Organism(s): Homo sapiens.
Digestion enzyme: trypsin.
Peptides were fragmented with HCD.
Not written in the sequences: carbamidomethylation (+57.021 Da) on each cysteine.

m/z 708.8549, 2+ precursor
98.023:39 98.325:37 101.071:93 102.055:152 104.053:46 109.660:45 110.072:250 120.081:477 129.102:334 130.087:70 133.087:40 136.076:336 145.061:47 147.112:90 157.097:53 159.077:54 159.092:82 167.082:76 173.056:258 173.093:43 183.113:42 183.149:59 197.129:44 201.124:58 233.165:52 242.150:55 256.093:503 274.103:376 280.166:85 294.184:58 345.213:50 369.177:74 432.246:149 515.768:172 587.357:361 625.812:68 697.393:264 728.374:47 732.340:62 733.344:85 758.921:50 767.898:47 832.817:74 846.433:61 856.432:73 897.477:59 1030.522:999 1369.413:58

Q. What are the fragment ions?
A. 147.112 y1 +K, 345.213 y3 +PT, 432.246 y4 +S, 733.344 y6 +WD, 846.433 y7 +I, 1030.522 y9 +PS, 515.768 y9++, 173.056 b1 +(carb)-E, 274.103 b2 +T, 129.102 y1-H2O, 130.087 y1-NH3, 256.093 b2-H2O, 369.177 b3-H2O, 145.061 a1, 183.113 internal-SI-H2O, 201.124 internal-SI, 102.055 imm E, 159.092 imm W

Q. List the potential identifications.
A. (carb)-ETLPSIWDSPTK
Confidence in the match: firm